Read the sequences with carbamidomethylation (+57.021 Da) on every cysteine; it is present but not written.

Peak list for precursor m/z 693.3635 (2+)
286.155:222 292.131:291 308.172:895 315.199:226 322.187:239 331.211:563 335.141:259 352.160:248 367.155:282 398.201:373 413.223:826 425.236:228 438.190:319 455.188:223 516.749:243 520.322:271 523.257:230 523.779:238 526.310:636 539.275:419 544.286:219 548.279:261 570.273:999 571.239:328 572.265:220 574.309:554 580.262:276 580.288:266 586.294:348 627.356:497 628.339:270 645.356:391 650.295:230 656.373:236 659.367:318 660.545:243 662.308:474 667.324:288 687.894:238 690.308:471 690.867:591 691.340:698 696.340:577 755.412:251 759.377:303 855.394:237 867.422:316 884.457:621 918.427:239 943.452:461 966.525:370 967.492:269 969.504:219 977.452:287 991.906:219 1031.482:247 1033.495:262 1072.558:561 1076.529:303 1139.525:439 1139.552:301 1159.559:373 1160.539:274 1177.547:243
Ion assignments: 413.223 [y_3 +HTR] | 526.310 [y_4 +L] | 627.356 [y_5 +T] | 755.412 [y_6 +Q] | 884.457 [y_7 +E] | 1031.482 [y_8 +M(+15.99)] | 1159.559 [y_9 +Q] | 580.288 [y_9++] | 759.377 [b_6] | 867.422 [y_7-NH3] | 967.492 [y_8-CH4SO] | 548.279 [y_9-CH4SO++]
Match: LLQM(+15.99)EQTLHTR
Conf.: firm, 99%
Lower-ranked matches: none in contention
Chemical formula: C58H100N18O19S | Monoisotopic mass: 1384.7133 Da | Mass error: -0.6 ppm | Matched intensity: 21% | Bond coverage: 7 of 10 | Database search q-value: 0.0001 | Order not fixed by the main ion series: H9-R11

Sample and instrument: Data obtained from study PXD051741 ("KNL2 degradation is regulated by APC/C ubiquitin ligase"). The sample material stems from Arabidopsis thaliana. Recorded for this sample: extract: IgG bead affinity purification, in-gel tryptic digest. Proteins were proteolysed with trypsin. The mass spectrometer used for acquisition was maXis.